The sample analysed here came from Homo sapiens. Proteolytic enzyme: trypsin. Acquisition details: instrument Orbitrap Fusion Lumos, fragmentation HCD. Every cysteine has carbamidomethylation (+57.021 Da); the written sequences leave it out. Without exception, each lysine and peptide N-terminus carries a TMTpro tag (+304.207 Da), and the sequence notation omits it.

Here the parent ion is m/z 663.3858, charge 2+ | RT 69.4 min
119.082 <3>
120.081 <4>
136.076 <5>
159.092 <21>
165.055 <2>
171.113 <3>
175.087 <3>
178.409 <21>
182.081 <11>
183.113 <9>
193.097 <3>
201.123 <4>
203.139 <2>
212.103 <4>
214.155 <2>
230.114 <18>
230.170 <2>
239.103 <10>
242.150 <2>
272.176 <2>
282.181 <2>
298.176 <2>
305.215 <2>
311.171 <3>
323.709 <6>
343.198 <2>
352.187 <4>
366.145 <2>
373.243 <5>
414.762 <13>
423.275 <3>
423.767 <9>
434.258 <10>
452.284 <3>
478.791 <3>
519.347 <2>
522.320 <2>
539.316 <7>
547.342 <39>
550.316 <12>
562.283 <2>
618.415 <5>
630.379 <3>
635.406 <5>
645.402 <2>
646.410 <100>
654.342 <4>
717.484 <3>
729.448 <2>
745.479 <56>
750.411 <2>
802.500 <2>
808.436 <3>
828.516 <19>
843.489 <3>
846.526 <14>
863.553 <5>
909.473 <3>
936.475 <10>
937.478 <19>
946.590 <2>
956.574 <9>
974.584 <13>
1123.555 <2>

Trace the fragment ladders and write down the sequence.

A neutral mass of 1324.757 Da follows from the precursor at m/z 663.3858 with charge 2+.

The y series goes from the C-terminus, and its starting value is water plus a proton (19.018):
y1 182.081: +163.063 = Y
y2 239.103: +57.022 = G
y3 352.187: +113.084 = L/I
Difference between MH+ and the last y ion: 973.58 = a gap of unknown composition

b series, N-terminal residue first, counted from a proton (1.007):
b1 434.258: +433.251 = E with the terminal +304.21
b2 547.342: +113.084 = L/I
b3 646.410: +99.068 = V
b4 745.479: +99.069 = V
b5 846.526: +101.047 = T
b6 974.584: +128.058 = Q
Last b -> MH+ - H2O (whole peptide): 333.17 = a gap of unknown composition

It matches ELVVTQLGY, which is 1324.756 Da by calculation. The masses do not tell L from I, so that choice is not read from the ladders.

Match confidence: secure
What each peak is: 646.41 -> b3; 745.48 -> b4; 547.34 -> b2; 828.52 -> b5-H2O; 230.11 -> TQ internal; 846.53 -> b5; 974.58 -> b6; 182.08 -> y1; 434.26 -> b1; 239.10 -> y2; 956.57 -> b6-H2O; 183.11 -> VT-H2O internal; 136.08 -> imm. Y; 618.42 -> a3; 212.10 -> TQ-H2O internal; 352.19 -> y3; 201.12 -> VT internal; 171.11 -> LG internal; 717.48 -> a4; 305.22 -> tag ion; 214.16 -> QL-CO internal; 519.35 -> a2; 946.59 -> a6; 343.20 -> TQL internal; 242.15 -> QL internal